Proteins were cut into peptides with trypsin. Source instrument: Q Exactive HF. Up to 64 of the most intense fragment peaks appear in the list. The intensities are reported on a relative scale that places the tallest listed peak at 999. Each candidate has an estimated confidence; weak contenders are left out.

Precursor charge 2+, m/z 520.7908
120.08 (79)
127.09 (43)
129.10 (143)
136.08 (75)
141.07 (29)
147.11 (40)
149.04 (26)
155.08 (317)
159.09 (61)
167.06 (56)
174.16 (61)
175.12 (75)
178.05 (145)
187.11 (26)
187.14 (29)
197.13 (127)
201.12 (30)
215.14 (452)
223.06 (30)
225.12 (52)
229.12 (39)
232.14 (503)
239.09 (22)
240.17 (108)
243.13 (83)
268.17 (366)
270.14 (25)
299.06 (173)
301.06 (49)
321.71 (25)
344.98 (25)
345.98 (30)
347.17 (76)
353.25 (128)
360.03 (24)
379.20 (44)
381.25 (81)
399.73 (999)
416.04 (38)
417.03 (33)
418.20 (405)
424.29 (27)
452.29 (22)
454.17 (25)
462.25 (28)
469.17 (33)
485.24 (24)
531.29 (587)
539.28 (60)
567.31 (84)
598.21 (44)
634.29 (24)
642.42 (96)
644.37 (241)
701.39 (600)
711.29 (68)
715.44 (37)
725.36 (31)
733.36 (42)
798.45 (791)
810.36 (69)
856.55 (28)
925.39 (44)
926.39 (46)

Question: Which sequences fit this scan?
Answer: ELPGLIADGR
ID confidence: 0.99
Not ruled out: -

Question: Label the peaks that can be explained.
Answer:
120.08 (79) unassigned
127.09 (43) internal-PG-CO
129.10 (143) unassigned
136.08 (75) unassigned
141.07 (29) unassigned
147.11 (40) unassigned
149.04 (26) unassigned
155.08 (317) internal-PG
159.09 (61) unassigned
167.06 (56) unassigned
174.16 (61) unassigned
175.12 (75) y1
178.05 (145) unassigned
187.11 (26) unassigned
187.14 (29) unassigned
197.13 (127) unassigned
201.12 (30) unassigned
215.14 (452) a2
223.06 (30) unassigned
225.12 (52) b2-H2O
229.12 (39) unassigned
232.14 (503) y2
239.09 (22) unassigned
240.17 (108) unassigned
243.13 (83) b2
268.17 (366) internal-LPG
270.14 (25) unassigned
299.06 (173) unassigned
301.06 (49) unassigned
321.71 (25) unassigned
344.98 (25) unassigned
345.98 (30) unassigned
347.17 (76) y3
353.25 (128) unassigned
360.03 (24) unassigned
379.20 (44) b4-H2O
381.25 (81) internal-LPGL
399.73 (999) y8^2+
416.04 (38) unassigned
417.03 (33) unassigned
418.20 (405) y4
424.29 (27) unassigned
452.29 (22) internal-PGLIA
454.17 (25) unassigned
462.25 (28) unassigned
469.17 (33) unassigned
485.24 (24) unassigned
531.29 (587) y5
539.28 (60) unassigned
567.31 (84) internal-PGLIAD
598.21 (44) unassigned
634.29 (24) unassigned
642.42 (96) unassigned
644.37 (241) y6
701.39 (600) y7
711.29 (68) unassigned
715.44 (37) unassigned
725.36 (31) unassigned
733.36 (42) unassigned
798.45 (791) y8
810.36 (69) unassigned
856.55 (28) unassigned
925.39 (44) unassigned
926.39 (46) unassigned

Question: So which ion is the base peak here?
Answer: m/z 399.73 is y8^2+: the last 8 residues (PGLIADGR), charge 2+.

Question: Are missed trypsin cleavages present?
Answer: Missed sites: 0.

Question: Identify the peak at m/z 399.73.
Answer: m/z 399.73 represents y8^2+, namely the last 8 residues (PGLIADGR), charge 2+.